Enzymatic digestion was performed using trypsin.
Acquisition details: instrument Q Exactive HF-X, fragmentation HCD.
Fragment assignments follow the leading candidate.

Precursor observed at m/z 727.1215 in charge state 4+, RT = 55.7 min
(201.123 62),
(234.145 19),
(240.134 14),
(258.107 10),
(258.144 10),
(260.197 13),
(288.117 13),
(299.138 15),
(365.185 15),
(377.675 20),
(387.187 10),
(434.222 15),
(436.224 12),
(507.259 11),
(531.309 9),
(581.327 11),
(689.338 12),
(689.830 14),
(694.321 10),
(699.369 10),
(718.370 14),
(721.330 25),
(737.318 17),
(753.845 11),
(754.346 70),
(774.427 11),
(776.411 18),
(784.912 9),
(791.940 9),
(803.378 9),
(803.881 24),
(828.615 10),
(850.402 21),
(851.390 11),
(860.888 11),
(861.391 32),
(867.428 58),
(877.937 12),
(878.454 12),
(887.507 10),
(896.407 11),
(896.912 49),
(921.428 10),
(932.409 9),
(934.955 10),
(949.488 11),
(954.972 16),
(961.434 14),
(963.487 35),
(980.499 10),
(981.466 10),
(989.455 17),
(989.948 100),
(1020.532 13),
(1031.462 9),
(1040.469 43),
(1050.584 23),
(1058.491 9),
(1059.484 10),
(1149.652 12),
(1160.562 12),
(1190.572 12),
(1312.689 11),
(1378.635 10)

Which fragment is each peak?
- y2+, 260.197
- y5+, 531.309
- y7+, 774.427
- y8+, 887.507
- y9+, 1050.584
- y10+, 1149.652
- y11+, 1312.689
- y13++, 784.912
- y15++, 877.937
- y16++, 934.955
- y17++, 963.487
- b6+, 754.346
- b6++, 377.675
- b7+, 867.428
- b7++, 434.222
- b8+, 980.499
- y13-NH3++, 776.411
- y17-NH3++, 954.972
- b6-NH3+, 737.318
- b7-NH3+, 850.402
- b11-H2O+, 1190.572

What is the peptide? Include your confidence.
NPQREEIIGNGEQQYVYLKDGDVIK 0.99